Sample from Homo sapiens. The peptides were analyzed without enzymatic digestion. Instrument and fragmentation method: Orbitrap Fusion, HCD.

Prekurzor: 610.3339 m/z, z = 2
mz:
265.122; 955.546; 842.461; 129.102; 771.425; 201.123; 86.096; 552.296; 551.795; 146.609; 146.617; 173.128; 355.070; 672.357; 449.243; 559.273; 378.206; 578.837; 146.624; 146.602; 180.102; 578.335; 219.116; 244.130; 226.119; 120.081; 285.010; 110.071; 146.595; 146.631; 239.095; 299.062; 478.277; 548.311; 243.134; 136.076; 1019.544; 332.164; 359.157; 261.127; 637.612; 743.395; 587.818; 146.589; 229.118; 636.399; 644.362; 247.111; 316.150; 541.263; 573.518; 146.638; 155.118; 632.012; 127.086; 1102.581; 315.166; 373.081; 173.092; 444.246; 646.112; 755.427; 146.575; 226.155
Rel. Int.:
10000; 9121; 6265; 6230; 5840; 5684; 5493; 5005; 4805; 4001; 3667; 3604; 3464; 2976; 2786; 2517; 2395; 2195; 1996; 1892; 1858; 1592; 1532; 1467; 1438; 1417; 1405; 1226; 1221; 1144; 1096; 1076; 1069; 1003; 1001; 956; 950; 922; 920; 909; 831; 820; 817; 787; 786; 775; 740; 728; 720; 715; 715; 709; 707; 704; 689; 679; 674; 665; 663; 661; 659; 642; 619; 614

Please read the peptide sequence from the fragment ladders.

Precursor: m/z 610.3339; charge: 2+; neutral mass: 1218.653 Da.

y ions in order from the C-terminus, measured from water plus a proton (19.018):
y2 265.122: +246.104 = perhaps M(+15.99) + V (order unknown)
y3 378.206: +113.084 = L/I
y4 449.243: +71.037 = A
y5 548.311: +99.068 = V
y ion 1019.544: +471.233 = residues left unassigned
The gap from the last y ion to the whole peptide (MH+) is 200.12, which corresponds to perhaps L/I + S, or T + V (order unknown)

b series read N-terminus first; origin at a proton (1.007):
b2 201.123: +200.116 = perhaps L/I + S, or T + V (order unknown)
b3 316.150: +115.027 = D
b4 444.246: +128.096 = K
b5 559.273: +115.027 = D
b6 672.357: +113.084 = L/I
b7 771.425: +99.068 = V
b8 842.461: +71.036 = A
b9 955.546: +113.085 = L/I
b10 1102.581: +147.035 = M(+15.99)
(MH+ - H2O) less the final b ion: 99.07 = V

Result: (200.116 Da)DKDLVALM[+15.9949]V, incomplete where a mass is shown. Leu and Ile weigh the same, so both are written L.

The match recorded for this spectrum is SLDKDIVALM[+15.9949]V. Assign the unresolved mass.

200.116 = SL (calculated 200.116)
Peptide mass: 1218.653 Da (calculated).

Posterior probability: 99%
Explained peaks: 265.122 = y2 | 378.206 = y3 | 449.243 = y4 | 548.311 = y5 | 1019.544 = y9 | 201.123 = b2 | 316.150 = b3 | 444.246 = b4 | 559.273 = b5 | 672.357 = b6 | 771.425 = b7 | 842.461 = b8 | 955.546 = b9 | 478.277 = b9++ | 1102.581 = b10 | 551.795 = b10++ | 247.111 = y2-H2O | 541.263 = b5-H2O | 173.128 = a2 | 644.362 = a6 | 578.335 = p-CH4SO++ | 229.118 = internal LD | 244.130 = internal DK | 261.127 = internal LM[+15.9949] | 332.164 = internal ALM[+15.9949] | 359.157 = internal DKD | 86.096 = imm. L/I | 552.296 = b10++ 13C | 578.837 = p-CH4SO++ 13C